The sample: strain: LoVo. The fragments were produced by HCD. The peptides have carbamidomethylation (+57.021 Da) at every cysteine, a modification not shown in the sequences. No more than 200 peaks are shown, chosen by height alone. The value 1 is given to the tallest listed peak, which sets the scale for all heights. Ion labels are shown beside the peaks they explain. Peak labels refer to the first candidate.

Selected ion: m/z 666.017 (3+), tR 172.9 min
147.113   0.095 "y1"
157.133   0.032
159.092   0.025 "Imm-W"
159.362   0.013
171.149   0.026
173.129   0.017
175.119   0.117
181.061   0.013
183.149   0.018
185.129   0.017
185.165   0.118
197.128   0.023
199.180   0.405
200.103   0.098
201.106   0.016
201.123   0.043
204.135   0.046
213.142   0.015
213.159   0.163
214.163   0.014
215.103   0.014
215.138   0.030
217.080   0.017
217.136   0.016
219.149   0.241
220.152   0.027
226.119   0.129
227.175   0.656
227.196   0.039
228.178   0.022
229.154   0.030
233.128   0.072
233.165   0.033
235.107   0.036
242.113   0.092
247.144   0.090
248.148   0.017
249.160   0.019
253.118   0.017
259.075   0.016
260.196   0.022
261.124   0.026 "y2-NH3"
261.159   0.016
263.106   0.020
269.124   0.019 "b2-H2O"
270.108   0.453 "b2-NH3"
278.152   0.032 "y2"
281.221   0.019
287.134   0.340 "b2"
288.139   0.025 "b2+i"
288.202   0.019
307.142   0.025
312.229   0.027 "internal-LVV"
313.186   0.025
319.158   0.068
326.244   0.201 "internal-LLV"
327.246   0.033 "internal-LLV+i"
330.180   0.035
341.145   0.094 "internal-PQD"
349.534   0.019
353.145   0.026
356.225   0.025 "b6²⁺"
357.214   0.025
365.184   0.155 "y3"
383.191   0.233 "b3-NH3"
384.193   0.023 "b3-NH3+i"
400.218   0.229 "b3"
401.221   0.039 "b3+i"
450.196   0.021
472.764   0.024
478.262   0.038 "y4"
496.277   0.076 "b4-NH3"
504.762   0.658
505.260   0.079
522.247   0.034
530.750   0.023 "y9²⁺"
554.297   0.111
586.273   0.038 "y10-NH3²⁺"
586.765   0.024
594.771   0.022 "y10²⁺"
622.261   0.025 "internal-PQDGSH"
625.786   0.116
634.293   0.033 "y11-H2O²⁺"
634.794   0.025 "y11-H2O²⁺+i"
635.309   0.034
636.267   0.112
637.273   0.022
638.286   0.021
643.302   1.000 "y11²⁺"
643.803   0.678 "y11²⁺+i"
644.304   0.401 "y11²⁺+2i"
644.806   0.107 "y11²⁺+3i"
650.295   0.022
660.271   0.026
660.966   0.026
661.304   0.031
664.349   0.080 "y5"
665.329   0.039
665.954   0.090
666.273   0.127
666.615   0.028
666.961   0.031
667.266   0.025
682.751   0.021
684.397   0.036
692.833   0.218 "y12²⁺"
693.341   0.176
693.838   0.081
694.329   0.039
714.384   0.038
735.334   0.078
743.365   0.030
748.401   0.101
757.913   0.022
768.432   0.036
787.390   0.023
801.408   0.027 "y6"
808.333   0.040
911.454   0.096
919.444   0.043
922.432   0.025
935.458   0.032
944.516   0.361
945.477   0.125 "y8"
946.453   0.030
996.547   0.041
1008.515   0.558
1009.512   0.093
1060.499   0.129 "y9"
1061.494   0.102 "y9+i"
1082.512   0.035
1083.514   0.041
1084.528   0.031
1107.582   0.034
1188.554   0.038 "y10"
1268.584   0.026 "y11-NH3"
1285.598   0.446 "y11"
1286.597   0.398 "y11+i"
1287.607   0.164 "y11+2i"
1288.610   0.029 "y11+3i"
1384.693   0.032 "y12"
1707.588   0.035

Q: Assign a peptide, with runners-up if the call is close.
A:
1) (carb)-DKLLVVPQDGSHWLSMK [0.98]

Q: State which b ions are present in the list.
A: b2, b3 and b6.

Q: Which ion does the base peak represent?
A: The signal at m/z 643.302 corresponds to y11²⁺, namely the last 11 residues (PQDGSHWLSMK), charge 2+.

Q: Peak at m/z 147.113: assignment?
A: m/z 147.113 represents y1, namely the last residue (K), charge 1+.